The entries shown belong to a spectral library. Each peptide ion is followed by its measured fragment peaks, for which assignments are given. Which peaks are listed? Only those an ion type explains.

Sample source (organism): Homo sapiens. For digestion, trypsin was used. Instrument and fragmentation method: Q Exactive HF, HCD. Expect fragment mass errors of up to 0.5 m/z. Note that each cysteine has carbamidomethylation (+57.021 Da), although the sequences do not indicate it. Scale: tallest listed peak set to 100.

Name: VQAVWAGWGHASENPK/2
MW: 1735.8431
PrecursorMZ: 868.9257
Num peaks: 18
159.14 22 immonium W
200.15 16 a2
211.19 13 b2-NH3
228.14 82 b2
244.07 34 y2
299.16 100 b3
358.22 18 y3
370.24 15 a4
398.28 14 b4
574.25 15 y5
584.34 14 b5
645.26 17 y6
782.41 13 y7
839.40 26 y8
1082.50 31 y10
1153.57 29 y11
1154.49 12 y11 13C
1339.62 23 y12
Conf.: 99%

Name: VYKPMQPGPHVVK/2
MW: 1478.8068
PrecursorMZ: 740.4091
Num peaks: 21
129.11 100 y1-H2O
136.13 22 immonium Y
147.10 5 y1
229.12 6 y2-NH3
235.13 29 a2
246.16 8 y2
460.25 11 a4
488.30 25 b4
579.36 10 y5
609.44 7 y11 2+
636.42 11 y6
715.40 6 y7-H2O
733.46 57 y7
734.43 14 y7 13C
816.46 10 a7
843.57 6 y8-H2O
844.48 28 b7
845.46 7 b7 13C
992.56 6 y9
1089.57 70 y10
1090.59 24 y10 13C
Conf.: 99%